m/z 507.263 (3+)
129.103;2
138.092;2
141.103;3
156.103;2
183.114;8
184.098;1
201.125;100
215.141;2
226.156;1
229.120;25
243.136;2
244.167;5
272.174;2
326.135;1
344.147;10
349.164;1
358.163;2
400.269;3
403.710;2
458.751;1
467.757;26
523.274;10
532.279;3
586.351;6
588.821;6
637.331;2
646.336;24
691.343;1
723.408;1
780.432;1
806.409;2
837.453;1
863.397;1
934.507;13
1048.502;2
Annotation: 129.10 = y1-H2O; 201.13 = a2; 215.14 = int(IE-CO); 226.16 = y2-H2O; 229.12 = b2; 243.14 = int(IE); 244.17 = y2; 326.14 = b3-H2O; 344.15 = b3; 349.16 = int(PGGH); 358.16 = int(DIE); 400.27 = y3; 467.76 = y8++; 523.27 = y9-H2O++; 532.28 = y9++; 586.35 = y4; 588.82 = y10++; 637.33 = y11-H2O++; 646.34 = y11++; 691.34 = int(PGGHWR); 723.41 = y5; 780.43 = y6; 837.45 = y7; 934.51 = y8
Best hit: DLDIEPGGHWRPK
Assignment confidence: very high
Modified residues: none | Theoretical neutral mass: 1518.7579 Da | Explained intensity: 90% | Precursor neutral mass: 1518.767 Da | Residues whose order the peaks leave open: D1-L2, P12-K13

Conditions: Derived from Homo sapiens. Proteins were cut into peptides with trypsin. How were the ions fragmented? By HCD.